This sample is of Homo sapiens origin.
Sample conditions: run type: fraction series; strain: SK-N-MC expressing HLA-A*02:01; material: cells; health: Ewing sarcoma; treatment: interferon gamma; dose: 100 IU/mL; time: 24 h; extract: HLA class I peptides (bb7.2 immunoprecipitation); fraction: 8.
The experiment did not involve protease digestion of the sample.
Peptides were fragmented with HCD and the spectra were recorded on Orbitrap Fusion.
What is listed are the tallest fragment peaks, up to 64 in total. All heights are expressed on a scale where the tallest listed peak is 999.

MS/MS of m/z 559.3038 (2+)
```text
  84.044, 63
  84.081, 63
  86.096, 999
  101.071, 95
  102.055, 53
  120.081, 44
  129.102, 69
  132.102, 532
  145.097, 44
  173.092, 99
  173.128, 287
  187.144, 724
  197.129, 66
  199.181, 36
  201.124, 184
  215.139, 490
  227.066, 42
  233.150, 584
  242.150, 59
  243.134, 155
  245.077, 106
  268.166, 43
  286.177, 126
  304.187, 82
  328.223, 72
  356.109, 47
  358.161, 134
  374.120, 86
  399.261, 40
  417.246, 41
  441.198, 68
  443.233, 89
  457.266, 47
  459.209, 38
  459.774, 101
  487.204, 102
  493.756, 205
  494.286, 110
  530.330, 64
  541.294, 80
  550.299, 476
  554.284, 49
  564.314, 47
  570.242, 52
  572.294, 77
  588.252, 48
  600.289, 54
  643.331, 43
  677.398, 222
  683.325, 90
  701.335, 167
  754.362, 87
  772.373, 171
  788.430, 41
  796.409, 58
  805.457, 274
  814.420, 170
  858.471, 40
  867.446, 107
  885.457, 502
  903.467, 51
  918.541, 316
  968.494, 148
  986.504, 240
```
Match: TLIEDEIATI (high, 99%)
Modified residues: none
Calculated mass: 1116.5914 Da
Precursor error: +1.5 ppm
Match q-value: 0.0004
From protein: Serine/threonine-protein kinase 3 (STK3, Q13188)
Location: 117-126
Interpreted peaks: 132.102 is y(1), 233.150 is y(2), 304.187 is y(3), 903.467 is y(8), 215.139 is b(2), 328.223 is b(3), 457.266 is b(4), 572.294 is b(5), 701.335 is b(6), 814.420 is b(7), 885.457 is b(8), 986.504 is b(9), 286.177 is y(3)-18, 399.261 is y(4)-18, 643.331 is y(6)-18, 772.373 is y(7)-18, 197.129 is b(2)-18, 554.284 is b(5)-18, 683.325 is b(6)-18, 796.409 is b(7)-18, 867.446 is b(8)-18, 968.494 is b(9)-18, 187.144 is a(2), 550.299 is precursor-18^2, 145.097 is internal-AT-28, 173.092 is internal-AT, 227.066 is internal-ED-18, 243.134 is internal-IE, 245.077 is internal-ED, 356.109 is internal-EDE-18, 358.161 is internal-IED, 374.120 is internal-EDE, 487.204 is internal-IEDE, 84.044 is imm E-18, 86.096 is imm L/I, 102.055 is imm E
Probably mixed in: TVIQFLERI, charge 2, m/z 559.83; its peaks: 201.124 is b(2), 417.246 is y(3), 530.330 is y(4), 677.398 is y(5), 805.457 is y(6), 918.541 is y(7)